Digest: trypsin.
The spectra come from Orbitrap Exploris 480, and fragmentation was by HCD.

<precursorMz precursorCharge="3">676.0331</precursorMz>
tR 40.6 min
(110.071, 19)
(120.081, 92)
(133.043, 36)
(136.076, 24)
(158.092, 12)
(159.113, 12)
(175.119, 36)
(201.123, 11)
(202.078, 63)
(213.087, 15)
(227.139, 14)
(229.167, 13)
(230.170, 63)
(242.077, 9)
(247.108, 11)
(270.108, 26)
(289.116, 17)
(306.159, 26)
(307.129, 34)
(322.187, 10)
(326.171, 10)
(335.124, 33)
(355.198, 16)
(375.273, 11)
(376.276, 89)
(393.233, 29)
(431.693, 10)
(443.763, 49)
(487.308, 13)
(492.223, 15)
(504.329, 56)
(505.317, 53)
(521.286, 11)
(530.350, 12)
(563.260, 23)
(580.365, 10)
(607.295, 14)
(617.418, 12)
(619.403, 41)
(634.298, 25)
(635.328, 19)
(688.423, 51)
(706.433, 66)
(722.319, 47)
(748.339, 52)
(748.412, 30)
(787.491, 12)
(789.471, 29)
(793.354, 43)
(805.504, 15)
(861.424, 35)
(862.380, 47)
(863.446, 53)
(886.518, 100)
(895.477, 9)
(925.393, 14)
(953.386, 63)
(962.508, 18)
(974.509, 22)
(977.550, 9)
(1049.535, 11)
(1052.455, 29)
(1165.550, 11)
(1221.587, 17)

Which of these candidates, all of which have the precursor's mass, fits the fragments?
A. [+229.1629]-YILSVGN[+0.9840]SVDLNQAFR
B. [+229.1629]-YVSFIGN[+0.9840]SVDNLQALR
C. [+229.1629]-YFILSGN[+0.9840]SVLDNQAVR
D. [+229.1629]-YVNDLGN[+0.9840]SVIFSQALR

A

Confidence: 0.98
Explained peaks: immonium F (120.081) | immonium Y (136.076) | y1-NH3 (158.092) | y1 (175.119) | intact tag (230.170) | y2 (322.187) | b1 (393.233) | y4 (521.286) | b3 (619.403) | y5 (635.328) | b4-H2O (688.423) | b4 (706.433) | y6 (748.412) | b5-H2O (787.491) | b5 (805.504) | y7 (863.446) | y8 (962.508) | b7 (977.550) | y9 (1049.535) | y11 (1221.587)